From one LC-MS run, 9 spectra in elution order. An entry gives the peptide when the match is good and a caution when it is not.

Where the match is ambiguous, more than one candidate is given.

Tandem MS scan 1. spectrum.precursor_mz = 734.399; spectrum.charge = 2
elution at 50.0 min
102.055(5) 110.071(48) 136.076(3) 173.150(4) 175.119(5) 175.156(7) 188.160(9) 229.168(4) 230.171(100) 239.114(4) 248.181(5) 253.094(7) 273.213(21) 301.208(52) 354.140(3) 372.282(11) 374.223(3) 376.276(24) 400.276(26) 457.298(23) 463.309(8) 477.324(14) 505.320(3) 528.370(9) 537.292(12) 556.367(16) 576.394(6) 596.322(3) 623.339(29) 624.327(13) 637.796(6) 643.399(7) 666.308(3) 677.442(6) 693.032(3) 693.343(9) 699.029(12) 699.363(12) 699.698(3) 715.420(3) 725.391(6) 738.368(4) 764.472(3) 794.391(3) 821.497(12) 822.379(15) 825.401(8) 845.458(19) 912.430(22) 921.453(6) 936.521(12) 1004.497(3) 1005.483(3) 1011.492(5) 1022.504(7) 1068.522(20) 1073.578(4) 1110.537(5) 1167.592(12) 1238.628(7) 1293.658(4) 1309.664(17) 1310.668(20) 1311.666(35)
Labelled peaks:
376.276: y1 +K[TMT6plex]
463.309: y2 +S
623.339: y3 +C[Carbamidomethyl]
738.368: y4 +D
825.401: y5 +S
912.430: y6 +S
1011.492: y7 +V
1068.522: y8 +G
1167.592: y9 +V
301.208: b1 +[TMT6plex]-A
400.276: b2 +V
457.298: b3 +G
556.367: b4 +V
643.399: b5 +S
845.458: b7 +SD
1005.483: b8 +C[Carbamidomethyl]
273.213: a1
372.282: a2
528.370: a4
725.391: p-H2O²⁺
230.171: whole tag
Likeliest peptide: [TMT6plex]-AVGVSSDC[Carbamidomethyl]SK[TMT6plex] [75%]
Precursor neutral mass: 1466.783 Da

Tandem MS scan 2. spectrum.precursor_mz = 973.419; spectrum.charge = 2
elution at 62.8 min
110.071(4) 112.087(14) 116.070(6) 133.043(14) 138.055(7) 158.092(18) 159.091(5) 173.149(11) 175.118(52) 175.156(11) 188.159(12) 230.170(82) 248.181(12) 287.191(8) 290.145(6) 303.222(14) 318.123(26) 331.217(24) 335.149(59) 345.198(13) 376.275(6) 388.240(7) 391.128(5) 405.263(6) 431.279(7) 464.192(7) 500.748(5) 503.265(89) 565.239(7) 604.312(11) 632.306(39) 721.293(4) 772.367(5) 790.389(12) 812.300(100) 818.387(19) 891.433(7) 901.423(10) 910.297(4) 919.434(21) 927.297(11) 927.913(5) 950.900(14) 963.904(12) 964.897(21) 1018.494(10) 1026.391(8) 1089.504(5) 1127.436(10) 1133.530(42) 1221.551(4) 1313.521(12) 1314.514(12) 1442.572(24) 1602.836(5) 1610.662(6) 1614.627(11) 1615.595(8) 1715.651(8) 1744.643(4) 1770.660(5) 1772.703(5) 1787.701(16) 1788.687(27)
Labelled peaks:
175.118: y1 +R
335.149: y2 +C[Carbamidomethyl]
464.192: y3 +E
565.239: y4 +T
812.300: y6 +SC[Carbamidomethyl]
1026.391: y8 +VD
1127.436: y9 +T
1313.521: y10 +W
1442.572: y11 +E
1614.627: y13 +GD
331.217: b1 +[TMT6plex]-T
388.240: b2 +G
503.265: b3 +D
632.306: b4 +E
818.387: b5 +W
919.434: b6 +T
1018.494: b7 +V
1133.530: b8 +D
158.092: y1-NH3
318.123: y2-NH3
910.297: y7-NH3
901.423: b6-H2O
303.222: a1
604.312: a4
790.389: a5
891.433: a6
963.904: p-H2O²⁺
391.128: internal C[Carbamidomethyl]TE
112.087: Imm-R-NH3
133.043: Imm-C(cam)
159.091: Imm-W
230.170: whole tag
1314.514: y10 iso1
Likeliest peptide: [TMT6plex]-TGDEWTVDSC[Carbamidomethyl]TEC[Carbamidomethyl]R selected as M+1 [99%]
Modified residues: a TMT 6/10/11-plex tag on the N-terminus, carbamidomethylation on C10 and carbamidomethylation on C13
Protein: Thrombospondin-1 (THBS1, Q28178)
Protein positions: 327-340
Species: Bos taurus
Precursor neutral mass: 1944.823 Da (M+1 peak)
Order taken from the database: S9-C10

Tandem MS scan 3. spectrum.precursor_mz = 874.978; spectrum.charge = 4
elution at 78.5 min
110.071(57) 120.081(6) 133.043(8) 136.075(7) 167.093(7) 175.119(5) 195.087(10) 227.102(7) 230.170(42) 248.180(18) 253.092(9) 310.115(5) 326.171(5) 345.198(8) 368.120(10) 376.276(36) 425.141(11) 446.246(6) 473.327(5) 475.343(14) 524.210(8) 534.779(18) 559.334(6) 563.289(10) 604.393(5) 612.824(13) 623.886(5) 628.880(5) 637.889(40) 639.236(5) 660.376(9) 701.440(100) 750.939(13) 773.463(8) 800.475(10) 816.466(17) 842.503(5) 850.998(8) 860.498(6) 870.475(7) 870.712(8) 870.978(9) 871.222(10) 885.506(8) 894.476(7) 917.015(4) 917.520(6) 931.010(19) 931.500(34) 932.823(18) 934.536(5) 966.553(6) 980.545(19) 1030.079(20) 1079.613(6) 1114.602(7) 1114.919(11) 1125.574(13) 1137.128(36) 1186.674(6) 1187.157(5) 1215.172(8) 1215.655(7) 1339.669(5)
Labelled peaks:
376.276: y1 +K[TMT6plex]
475.343: y2 +V
604.393: y3 +E
701.440: y4 +P
816.466: y5 +D
931.500: y6 +D
534.779: y7²⁺ +H
1125.574: y8 +G
563.289: y8²⁺
612.824: y9²⁺ +V
1339.669: y10 +D
345.198: b1 +[TMT6plex]-D
446.246: b2 +T
559.334: b3 +L
660.376: b4 +T
773.463: b5 +I
860.498: b6 +S
917.520: b7 +G
637.889: b8²⁺ +K[TMT6plex]
750.939: b10²⁺ +PE
800.475: b11²⁺ +V
850.998: b12²⁺ +T
931.010: b13²⁺ +C[Carbamidomethyl]
980.545: b14²⁺ +V
1030.079: b15²⁺ +V
1079.613: b16²⁺ +V
1137.128: b17²⁺ +D
1215.172: b19²⁺ +VG
894.476: b21³⁺ +HD
932.823: b22³⁺ +D
628.880: b8-H2O²⁺
870.475: p-H2O⁴⁺
870.712: p-NH3⁴⁺
167.093: internal GH-CO
195.087: internal GH
227.102: internal PE
253.092: internal HD
310.115: internal GHD
326.171: internal PEV
368.120: internal HDD
425.141: internal GHDD
110.071: Imm-H
133.043: Imm-C(cam)
230.170: whole tag
Likeliest peptide: [TMT6plex]-DTLTISGK[TMT6plex]PEVTC[Carbamidomethyl]VVVDVGHDDPEVK[TMT6plex] [75%]
Precursor neutral mass: 3495.883 Da

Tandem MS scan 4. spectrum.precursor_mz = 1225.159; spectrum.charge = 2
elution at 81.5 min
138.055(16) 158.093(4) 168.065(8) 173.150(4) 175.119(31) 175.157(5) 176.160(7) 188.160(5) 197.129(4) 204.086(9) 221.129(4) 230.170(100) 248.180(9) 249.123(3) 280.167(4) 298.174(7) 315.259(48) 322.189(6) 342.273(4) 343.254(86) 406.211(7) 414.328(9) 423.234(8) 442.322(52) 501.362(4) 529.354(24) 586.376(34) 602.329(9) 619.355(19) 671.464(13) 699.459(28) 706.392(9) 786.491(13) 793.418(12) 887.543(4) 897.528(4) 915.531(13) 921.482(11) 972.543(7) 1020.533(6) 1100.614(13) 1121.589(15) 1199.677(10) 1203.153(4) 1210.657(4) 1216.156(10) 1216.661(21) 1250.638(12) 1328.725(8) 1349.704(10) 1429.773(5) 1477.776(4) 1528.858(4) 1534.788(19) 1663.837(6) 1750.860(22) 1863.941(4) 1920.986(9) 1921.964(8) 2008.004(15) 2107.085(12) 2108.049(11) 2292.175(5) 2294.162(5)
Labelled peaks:
175.119: y1 +R
322.189: y2 +F
423.234: y3 +T
619.355: y5 +PV
706.392: y6 +S
793.418: y7 +S
921.482: y8 +Q
1121.589: y10 +TV
1250.638: y11 +E
1349.704: y12 +V
1477.776: y13 +Q
1534.788: y14 +G
1663.837: y15 +E
1750.860: y16 +S
1863.941: y17 +I
1920.986: y18 +G
2008.004: y19 +S
2107.085: y20 +V
343.254: b1 +[TMT6plex]-I
442.322: b2 +V
529.354: b3 +S
586.376: b4 +G
699.459: b5 +I
786.491: b6 +S
915.531: b7 +E
972.543: b8 +G
1100.614: b9 +Q
1199.677: b10 +V
1328.725: b11 +E
1429.773: b12 +T
1528.858: b13 +V
158.093: y1-NH3
406.211: y3-NH3
602.329: y5-NH3
897.528: b7-H2O
315.259: a1
414.328: a2
501.362: a3
671.464: a5
887.543: a7
1216.156: p-H2O²⁺
1216.661: p-NH3²⁺
197.129: internal PV
221.129: internal TF-CO
249.123: internal TF
280.167: internal PVT-H2O
298.174: internal PVT
230.170: whole tag
Likeliest peptide: [TMT6plex]-IVSGISEGQVETVQSSPVTFR [75%]
Precursor neutral mass: 2448.303 Da

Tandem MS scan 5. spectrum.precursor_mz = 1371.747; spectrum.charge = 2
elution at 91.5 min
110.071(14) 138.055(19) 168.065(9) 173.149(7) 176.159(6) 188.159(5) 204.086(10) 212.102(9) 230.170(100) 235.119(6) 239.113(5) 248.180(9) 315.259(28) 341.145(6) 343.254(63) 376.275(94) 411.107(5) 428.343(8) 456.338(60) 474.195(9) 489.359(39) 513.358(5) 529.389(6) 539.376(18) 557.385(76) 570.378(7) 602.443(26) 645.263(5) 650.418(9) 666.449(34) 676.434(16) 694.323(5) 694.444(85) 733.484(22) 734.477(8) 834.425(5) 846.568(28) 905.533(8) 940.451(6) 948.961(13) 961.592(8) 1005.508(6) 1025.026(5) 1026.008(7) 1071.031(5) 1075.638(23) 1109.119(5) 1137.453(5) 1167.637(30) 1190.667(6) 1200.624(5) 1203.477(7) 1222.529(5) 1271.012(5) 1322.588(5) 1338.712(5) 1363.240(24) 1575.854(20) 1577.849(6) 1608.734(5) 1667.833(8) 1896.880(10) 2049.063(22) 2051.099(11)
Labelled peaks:
376.275: y1 +K[TMT6plex]
489.359: y2 +I
602.443: y3 +L
733.484: y4 +M
846.568: y5 +I
961.592: y6 +D
1075.638: y7 +N
1190.667: y8 +D
1575.854: y12
2049.063: y16
1025.026: y16²⁺
1200.624: y19²⁺ +ITH
343.254: b1 +[TMT6plex]-I
456.338: b2 +I
557.385: b3 +T
694.444: b4 +H
905.533: b6 +PN
1167.637: b8 +FN[Deamidated]
1338.712: b10 +GN
834.425: b13²⁺ +TLD
948.961: b15²⁺ +ND
1005.508: b16²⁺ +I
1071.031: b17²⁺ +M
539.376: b3-H2O
676.434: b4-H2O
940.451: b15-NH3²⁺
315.259: a1
428.343: a2
529.389: a3
666.449: a4
1363.240: p-NH3²⁺
212.102: internal PN
235.119: internal HP
239.113: internal TH
474.195: internal PNFN[Deamidated]
645.263: internal PNFN[Deamidated]GN
110.071: Imm-H
230.170: whole tag
Likeliest peptide: [TMT6plex]-IITHPNFN[Deamidated]GNTLDNDIMLIK[TMT6plex] [98%]
Modified residues: a TMT 6/10/11-plex tag on the N-terminus, deamidation on N8 and a TMT 6/10/11-plex tag on K20
Protein: Trypsin (P00761)
Protein positions: 78-97
Species: Sus scrofa
Precursor neutral mass: 2741.479 Da
Order taken from the database: P5-N6, F7-N8, G9-N10, T11-L12

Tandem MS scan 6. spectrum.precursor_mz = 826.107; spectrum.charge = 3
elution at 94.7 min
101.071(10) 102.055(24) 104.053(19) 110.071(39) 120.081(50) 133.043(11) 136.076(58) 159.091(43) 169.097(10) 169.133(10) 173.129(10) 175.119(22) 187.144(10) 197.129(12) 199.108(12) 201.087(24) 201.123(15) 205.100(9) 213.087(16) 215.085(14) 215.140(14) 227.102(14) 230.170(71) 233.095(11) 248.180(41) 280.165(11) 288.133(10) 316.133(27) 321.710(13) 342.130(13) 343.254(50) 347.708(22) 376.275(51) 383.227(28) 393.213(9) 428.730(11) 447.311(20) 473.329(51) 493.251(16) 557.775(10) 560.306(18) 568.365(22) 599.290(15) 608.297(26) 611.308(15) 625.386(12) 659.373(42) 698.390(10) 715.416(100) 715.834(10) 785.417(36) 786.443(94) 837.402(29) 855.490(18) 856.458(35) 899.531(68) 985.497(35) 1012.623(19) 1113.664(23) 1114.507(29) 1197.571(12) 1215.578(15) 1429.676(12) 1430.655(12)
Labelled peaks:
175.119: y1 +R
715.416: y7
786.443: y8 +A
899.531: y9 +L
1012.623: y10 +L
1113.664: y11 +T
343.254: b1 +[TMT6plex]-L
568.365: b3 +PQ
625.386: b4 +G
785.417: b5 +C[Carbamidomethyl]
856.458: b6 +A
985.497: b7 +E
698.390: y7-NH3
1197.571: b9-NH3
383.227: internal LAPT
101.071: Imm-Q
102.055: Imm-E
104.053: Imm-M
133.043: Imm-C(cam)
230.170: whole tag
Likeliest peptide: [TMT6plex]-LPQGC[Carbamidomethyl]AEQTM[Oxidation]TLLAPTLAASR selected as M+2 [60%]; [TMT6plex]-LPQGC[Carbamidomethyl]AEQ[Deamidated]TM[Oxidation]TLLAPTLAASR selected as M+1 [40%]
Precursor neutral mass: 2475.299 Da (M+2 peak)

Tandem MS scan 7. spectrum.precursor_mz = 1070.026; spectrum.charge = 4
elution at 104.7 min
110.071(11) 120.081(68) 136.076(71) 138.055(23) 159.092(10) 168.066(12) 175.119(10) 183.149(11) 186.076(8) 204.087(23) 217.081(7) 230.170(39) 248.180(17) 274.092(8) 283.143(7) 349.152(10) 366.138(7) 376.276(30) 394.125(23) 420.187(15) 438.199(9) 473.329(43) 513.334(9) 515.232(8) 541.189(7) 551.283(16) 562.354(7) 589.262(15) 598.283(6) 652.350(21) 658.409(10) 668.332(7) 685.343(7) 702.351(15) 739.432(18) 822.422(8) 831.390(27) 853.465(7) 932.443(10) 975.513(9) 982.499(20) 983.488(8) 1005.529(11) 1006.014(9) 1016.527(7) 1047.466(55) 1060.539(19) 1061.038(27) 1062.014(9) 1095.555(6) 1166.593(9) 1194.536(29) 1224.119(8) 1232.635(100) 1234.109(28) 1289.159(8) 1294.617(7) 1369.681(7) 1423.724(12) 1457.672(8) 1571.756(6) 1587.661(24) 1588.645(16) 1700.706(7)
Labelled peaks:
175.119: y1 +R
668.332: y6
982.499: y10
1166.593: y12 +AL
1423.724: y14 +QE
1005.529: y17²⁺ +NK[TMT6plex]D
1232.635: y21²⁺
1289.159: y22²⁺ +I
589.262: b3 +[TMT6plex]-EDD
702.351: b4 +L
831.390: b5 +E
932.443: b6 +T
1047.466: b7 +D
1194.536: b8 +F
1587.661: b11 +YDD
1700.706: b12 +L
1224.119: y21-NH3²⁺
217.081: internal TD
394.125: internal YDD
541.189: internal DFYD
120.081: Imm-F
136.076: Imm-Y
230.170: whole tag
Likeliest peptide: [TMT6plex]-EDDLETDFYDDLIPLEDNK[TMT6plex]DQEALGSGLATSSFR [40%]
Precursor neutral mass: 4276.075 Da

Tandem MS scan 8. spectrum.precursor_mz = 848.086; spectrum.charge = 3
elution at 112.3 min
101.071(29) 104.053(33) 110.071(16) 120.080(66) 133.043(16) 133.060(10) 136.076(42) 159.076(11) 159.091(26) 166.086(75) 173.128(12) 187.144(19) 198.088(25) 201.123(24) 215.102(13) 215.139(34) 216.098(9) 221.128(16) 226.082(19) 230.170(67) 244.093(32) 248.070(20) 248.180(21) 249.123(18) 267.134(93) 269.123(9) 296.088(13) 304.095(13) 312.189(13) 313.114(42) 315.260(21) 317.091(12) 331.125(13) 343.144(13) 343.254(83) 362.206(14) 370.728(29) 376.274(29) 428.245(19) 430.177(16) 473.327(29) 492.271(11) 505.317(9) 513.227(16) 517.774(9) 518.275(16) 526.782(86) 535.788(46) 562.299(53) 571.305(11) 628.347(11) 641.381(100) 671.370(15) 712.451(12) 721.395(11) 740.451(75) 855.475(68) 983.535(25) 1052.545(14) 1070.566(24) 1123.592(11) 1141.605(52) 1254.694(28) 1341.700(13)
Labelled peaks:
166.086: y1 +F
267.134: y2 +T
343.254: b1 +[TMT6plex]-L
641.381: b4 +PSN
740.451: b5 +V
855.475: b6 +D
983.535: b7 +Q
1070.566: b8 +S
1141.605: b9 +A
1254.694: b10 +L
249.123: y2-H2O
362.206: y3-H2O
1123.592: b9-H2O
315.260: a1
712.451: a5
159.076: internal SA
173.128: internal LS-CO
187.144: internal LT-CO
198.088: internal QS-H2O
201.123: internal LS
215.102: internal VD
215.139: internal LT
216.098: internal QS
244.093: internal DQ
248.070: internal SC[Carbamidomethyl]
304.095: internal DGM
313.114: internal DQS-H2O
331.125: internal DQS
513.227: internal PSNVD
101.071: Imm-Q
104.053: Imm-M
120.080: Imm-F
133.043: Imm-C(cam)
230.170: whole tag
Likeliest peptide: [TMT6plex]-LPSNVDQSALSC[Carbamidomethyl]SLSADGMLTF [99%]
Modified residues: a TMT 6/10/11-plex tag on the N-terminus and carbamidomethylation on C12
Protein: Alpha-crystallin A chain (CRYAA, P02470)
Protein positions: 120-141
Species: Bos taurus
Precursor neutral mass: 2541.236 Da
Order taken from the database: P2-N4, S11-L20

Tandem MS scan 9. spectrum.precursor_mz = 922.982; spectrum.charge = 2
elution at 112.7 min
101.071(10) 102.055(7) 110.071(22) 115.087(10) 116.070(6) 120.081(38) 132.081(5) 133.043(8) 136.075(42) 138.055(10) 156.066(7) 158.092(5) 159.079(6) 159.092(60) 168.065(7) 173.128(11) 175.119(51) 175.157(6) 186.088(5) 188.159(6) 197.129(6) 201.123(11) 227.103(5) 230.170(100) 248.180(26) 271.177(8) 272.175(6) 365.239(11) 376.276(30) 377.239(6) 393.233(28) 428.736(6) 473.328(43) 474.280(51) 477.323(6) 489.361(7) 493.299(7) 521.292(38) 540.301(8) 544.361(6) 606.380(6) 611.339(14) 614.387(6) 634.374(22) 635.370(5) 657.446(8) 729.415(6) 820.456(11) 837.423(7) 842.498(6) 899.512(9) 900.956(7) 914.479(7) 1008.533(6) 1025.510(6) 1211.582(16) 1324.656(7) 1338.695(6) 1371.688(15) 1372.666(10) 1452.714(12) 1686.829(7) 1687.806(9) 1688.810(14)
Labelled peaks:
175.119: y1 +R
474.280: y3 +WL
837.423: y6 +FTD
1025.510: y8 +TS
1211.582: y9 +W
1324.656: y10 +I
1452.714: y11 +Q
393.233: b1 +[TMT6plex]-Y
521.292: b2 +Q
634.374: b3 +I
820.456: b4 +W
1008.533: b6 +TS
1371.688: b9 +FTD
158.092: y1-NH3
271.177: y2-NH3
365.239: a1
493.299: a2
606.380: a3
101.071: Imm-Q
120.081: Imm-F
136.075: Imm-Y
159.092: Imm-W
230.170: whole tag
Likeliest peptide: [TMT6plex]-YQIWTSFTDWLR [99%]
Modified residues: a TMT 6/10/11-plex tag on the N-terminus
Protein: Complement factor I (CFI, A0A3Q1MIF4)
Protein positions: 426-437
Species: Bos taurus
Precursor neutral mass: 1843.949 Da
Order taken from the database: T5-S6, F7-D9, W10-L11

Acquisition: Organism(s): Bos taurus. Sample details: material: serum; time: 12-24 h after calving; mixed groups: retained placenta and physiologic puerperium samples plus pooled internal standard. The digest was prepared with trypsin. The measurements were made on Q Exactive.